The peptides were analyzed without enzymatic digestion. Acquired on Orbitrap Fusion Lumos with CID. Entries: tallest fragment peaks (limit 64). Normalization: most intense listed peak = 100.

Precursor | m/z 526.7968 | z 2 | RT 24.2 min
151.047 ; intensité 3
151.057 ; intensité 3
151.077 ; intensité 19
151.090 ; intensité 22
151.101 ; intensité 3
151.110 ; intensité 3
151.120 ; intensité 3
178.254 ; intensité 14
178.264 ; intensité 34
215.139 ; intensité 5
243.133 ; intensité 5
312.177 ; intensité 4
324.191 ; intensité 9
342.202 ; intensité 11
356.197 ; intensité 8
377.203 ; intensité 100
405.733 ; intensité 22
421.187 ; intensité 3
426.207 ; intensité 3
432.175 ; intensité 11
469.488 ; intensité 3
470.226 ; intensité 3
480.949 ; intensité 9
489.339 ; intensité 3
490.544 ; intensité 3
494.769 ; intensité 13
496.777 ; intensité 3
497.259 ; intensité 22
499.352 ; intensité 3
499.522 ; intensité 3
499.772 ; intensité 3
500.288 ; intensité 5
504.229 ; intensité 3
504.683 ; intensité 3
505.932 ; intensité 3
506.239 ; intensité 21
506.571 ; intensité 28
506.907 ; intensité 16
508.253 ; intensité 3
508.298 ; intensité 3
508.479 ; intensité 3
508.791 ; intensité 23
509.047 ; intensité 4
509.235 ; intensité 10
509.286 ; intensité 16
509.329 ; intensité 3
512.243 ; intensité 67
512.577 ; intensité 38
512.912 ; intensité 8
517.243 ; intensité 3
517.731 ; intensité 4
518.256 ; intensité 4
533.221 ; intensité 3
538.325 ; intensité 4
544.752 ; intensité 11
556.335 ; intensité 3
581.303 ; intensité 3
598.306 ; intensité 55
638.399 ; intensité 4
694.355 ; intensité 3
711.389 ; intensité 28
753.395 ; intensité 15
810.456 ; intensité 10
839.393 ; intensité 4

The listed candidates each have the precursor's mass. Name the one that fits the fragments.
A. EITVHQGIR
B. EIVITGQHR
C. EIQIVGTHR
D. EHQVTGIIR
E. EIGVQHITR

Selected: B, EIVITGQHR.

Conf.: confident
Matched peaks:
- 312.177: y2
- 497.259: y4
- 598.306: y5
- 711.389: y6
- 356.197: y6²⁺
- 810.456: y7
- 405.733: y7²⁺
- 243.133: b2
- 342.202: b3
- 556.335: b5
- 694.355: y6-NH3
- 324.191: b3-H2O
- 538.325: b5-H2O
- 215.139: a2